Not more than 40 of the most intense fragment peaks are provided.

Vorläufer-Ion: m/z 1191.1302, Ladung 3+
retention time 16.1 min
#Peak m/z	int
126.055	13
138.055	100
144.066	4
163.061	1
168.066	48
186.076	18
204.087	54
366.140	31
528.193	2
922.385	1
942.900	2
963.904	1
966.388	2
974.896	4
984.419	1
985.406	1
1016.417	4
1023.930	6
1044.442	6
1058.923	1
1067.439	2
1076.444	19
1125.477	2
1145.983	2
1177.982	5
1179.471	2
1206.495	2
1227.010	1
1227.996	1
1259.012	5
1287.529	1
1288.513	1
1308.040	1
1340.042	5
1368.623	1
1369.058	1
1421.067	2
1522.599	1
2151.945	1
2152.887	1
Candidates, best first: no peptide assigned

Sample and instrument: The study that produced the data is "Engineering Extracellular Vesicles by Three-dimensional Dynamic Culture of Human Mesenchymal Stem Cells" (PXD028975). Organism: Homo sapiens. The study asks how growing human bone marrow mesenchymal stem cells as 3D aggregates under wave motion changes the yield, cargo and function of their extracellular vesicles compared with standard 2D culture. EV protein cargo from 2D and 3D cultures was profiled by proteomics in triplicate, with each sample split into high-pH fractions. Protein cleavage by trypsin. The experiment used Q Exactive HF as its mass spectrometer.